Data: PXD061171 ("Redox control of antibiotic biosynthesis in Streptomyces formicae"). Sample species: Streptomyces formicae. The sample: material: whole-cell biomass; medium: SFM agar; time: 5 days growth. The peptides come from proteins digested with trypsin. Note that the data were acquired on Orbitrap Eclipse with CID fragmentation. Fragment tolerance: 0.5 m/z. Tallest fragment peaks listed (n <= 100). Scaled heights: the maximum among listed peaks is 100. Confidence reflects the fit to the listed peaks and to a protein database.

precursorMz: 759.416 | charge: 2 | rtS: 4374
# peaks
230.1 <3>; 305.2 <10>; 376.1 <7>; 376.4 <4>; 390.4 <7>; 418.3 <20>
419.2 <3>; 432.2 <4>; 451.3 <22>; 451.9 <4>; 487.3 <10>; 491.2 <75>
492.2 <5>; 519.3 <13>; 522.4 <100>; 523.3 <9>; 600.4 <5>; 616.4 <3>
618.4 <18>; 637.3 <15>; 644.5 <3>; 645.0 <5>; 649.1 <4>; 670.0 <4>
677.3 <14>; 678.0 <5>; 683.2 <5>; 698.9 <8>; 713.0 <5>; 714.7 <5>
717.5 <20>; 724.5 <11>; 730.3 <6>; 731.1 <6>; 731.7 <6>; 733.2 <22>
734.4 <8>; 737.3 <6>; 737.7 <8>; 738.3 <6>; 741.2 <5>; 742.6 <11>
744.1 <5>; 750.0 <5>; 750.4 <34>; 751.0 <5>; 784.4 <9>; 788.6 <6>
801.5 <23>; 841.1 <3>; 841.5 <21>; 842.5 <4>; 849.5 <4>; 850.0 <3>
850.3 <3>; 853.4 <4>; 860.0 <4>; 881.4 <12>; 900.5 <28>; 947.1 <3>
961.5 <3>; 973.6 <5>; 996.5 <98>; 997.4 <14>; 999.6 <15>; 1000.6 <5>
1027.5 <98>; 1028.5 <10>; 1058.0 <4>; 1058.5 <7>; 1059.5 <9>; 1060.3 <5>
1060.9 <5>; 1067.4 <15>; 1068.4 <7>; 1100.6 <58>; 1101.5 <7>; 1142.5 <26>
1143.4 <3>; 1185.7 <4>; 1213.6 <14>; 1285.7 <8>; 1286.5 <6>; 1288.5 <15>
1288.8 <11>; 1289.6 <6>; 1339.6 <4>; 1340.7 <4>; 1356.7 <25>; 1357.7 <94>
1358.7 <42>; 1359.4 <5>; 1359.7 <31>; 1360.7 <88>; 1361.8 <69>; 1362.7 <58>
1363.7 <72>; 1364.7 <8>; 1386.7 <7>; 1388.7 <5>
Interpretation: [TMTpro]-ADWGFDAK[TMTpro]
Certainty: 99%
Modified residues: a TMTpro tag on the N-terminus and a TMTpro tag on K8; Backbone bonds with an ion: 7 of 7; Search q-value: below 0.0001; From protein: Lipoprotein (KY5_5203c, A0A291QET4); Protein positions: 97-104; Taxon: Streptomyces formicae
Fragment assignments:
376.4 b1
451.3 y1
491.2 b2
492.2 b2 iso1
522.4 y2
523.3 y2 iso1
637.3 y3
677.3 b3
734.4 b4
750.4 prec-H2O^2
784.4 y4
841.5 y5
842.5 y5 iso1
853.4 a5
881.4 b5
996.5 b6
997.4 b6 iso1
1027.5 y6
1028.5 y6 iso1
1067.4 b7
1068.4 b7 iso1
1142.5 y7
1143.4 y7 iso1